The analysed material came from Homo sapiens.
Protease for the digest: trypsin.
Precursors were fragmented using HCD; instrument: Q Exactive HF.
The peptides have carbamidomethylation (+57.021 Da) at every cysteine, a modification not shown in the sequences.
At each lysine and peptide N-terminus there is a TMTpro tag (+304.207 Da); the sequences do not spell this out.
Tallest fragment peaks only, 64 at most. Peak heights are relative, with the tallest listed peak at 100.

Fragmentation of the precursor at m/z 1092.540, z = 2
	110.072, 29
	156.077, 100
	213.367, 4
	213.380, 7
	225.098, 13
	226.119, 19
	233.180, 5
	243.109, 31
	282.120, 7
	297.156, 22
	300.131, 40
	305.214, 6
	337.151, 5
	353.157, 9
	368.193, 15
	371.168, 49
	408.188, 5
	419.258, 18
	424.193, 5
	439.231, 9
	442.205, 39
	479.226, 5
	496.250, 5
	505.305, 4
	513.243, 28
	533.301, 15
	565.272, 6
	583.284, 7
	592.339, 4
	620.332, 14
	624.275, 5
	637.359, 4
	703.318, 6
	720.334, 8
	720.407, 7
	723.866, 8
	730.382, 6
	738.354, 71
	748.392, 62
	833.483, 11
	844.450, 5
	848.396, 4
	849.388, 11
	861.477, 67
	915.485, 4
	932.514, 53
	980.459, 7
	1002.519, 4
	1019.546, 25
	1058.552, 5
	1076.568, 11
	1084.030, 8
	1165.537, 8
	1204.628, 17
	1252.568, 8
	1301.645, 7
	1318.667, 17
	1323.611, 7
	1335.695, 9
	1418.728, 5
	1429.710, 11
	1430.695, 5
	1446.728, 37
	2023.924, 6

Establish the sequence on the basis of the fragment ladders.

Precursor (2+) at m/z 1092.540: neutral mass 2183.065 Da.

y ladder from the C-terminus, baseline water + proton = 19.018:
y1 156.077: +137.059 = H
y2 243.109: +87.032 = S
y3 300.131: +57.022 = G
y4 371.168: +71.037 = A
y5 442.205: +71.037 = A
y6 513.243: +71.038 = A
y8 738.354: +225.111 = maybe P + Q; order not shown
y10 980.459: +242.105 = maybe N + Q; order not shown
y12 1165.537: +185.078 = maybe A + N, or G + Q; order not shown
y13 1252.568: +87.031 = S
y14 1323.611: +71.043 = A
Step from the last y ion to MH+: 860.46 = an unassigned stretch

Beginning at a proton (1.007), read the b ions from the N-terminus:
b1 419.258: +418.251 = N with the terminal +304.21
b2 533.301: +114.043 = N
b3 620.332: +87.031 = S
b4 748.392: +128.060 = Q
b5 861.477: +113.085 = L/I
b6 932.514: +71.037 = A
b7 1019.546: +87.032 = S
b8 1076.568: +57.022 = G
b9 1204.628: +128.060 = Q
b10 1318.667: +114.039 = N
b11 1446.728: +128.061 = Q

What the steps support is NNSQLASGQNQ(225.111 Da)AAAGSH; they leave the rest open. I and L are not distinguished.

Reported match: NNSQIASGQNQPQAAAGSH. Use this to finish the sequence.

225.111: PQ, 225.111 by calculation
Its calculated mass is 2183.064 Da, and the precursor gives 2183.065.

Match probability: 0.99
Peak annotations: 156.077: y1, 738.354: y8, 861.477: b5, 748.392: b4, 932.514: b6, 371.168: y4, 300.131: y3, 442.205: y5, 1446.728: b11, 243.109: y2, 110.072: immonium H, 513.243: y6, 1019.546: b7, 297.156: int PQA, 226.119: int QP, 419.258: b1, 1318.667: b10, 1204.628: b9, 533.301: b2, 368.193: int PQAA, 620.332: b3, 225.098: y2-H2O, 1076.568: b8, 833.483: a5, 849.388: y9-NH3, 1429.710: b11-NH3, 439.231: int PQAAA, 353.157: y4-H2O, 1165.537: y12, 1084.030: precursor-NH3++, 1252.568: y13, 980.459: y10, 1323.611: y14, 282.120: y3-H2O, 1301.645: b10-NH3, 730.382: b4-H2O, 305.214: cleaved tag, 1418.728: a11, 844.450: b5-NH3, 496.250: int PQAAAG, 1058.552: b8-H2O, 624.275: y7-NH3, 424.193: y5-H2O, 592.339: a3, 915.485: b6-NH3, 1002.519: b7-NH3, 505.305: a2, 848.396: y9-H2O